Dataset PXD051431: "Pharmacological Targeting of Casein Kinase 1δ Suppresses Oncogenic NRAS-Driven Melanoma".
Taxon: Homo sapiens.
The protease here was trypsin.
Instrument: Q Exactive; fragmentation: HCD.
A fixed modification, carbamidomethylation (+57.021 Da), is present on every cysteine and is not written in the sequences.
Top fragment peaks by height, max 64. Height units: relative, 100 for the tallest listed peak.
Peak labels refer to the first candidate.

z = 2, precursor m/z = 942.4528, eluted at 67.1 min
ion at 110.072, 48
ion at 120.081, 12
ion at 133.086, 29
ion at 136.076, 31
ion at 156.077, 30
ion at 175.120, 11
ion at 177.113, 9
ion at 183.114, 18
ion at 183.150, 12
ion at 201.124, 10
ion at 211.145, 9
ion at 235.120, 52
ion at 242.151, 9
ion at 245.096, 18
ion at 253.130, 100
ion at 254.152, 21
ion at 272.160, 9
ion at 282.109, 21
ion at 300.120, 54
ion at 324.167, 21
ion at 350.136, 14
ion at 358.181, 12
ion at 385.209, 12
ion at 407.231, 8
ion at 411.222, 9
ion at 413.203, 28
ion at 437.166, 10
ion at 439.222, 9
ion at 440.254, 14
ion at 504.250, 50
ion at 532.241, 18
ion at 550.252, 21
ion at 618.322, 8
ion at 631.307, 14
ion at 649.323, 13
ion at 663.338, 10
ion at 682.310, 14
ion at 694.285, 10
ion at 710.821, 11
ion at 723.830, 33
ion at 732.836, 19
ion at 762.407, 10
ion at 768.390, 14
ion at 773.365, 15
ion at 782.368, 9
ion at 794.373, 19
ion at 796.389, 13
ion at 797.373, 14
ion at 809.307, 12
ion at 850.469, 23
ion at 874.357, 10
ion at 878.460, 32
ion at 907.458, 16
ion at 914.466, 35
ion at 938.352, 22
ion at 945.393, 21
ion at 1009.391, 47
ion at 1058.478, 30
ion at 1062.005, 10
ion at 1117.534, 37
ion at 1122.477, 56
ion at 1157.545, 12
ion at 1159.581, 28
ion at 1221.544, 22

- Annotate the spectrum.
  175.120 -> y1 | 694.285 -> y5 | 809.307 -> y6 | 938.352 -> y7 | 1009.391 -> y8 | 1122.477 -> y9 | 1221.544 -> y10 | 201.124 -> b2 | 272.160 -> b3 | 550.252 -> b5 | 663.338 -> b6 | 762.407 -> b7 | 874.357 -> y7-CH4SO | 945.393 -> y8-CH4SO | 1058.478 -> y9-CH4SO | 1157.545 -> y10-CH4SO | 183.114 -> b2-H2O | 254.152 -> b3-H2O | 532.241 -> b5-H2O | 350.136 -> int. AYD | 437.166 -> int. SAYD | 136.076 -> immonium Y

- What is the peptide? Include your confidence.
  1) LSAYDLVLAEDEEM[Oxidation]NR, probability 90%

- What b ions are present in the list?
  b2, b3, b5, b6 and b7.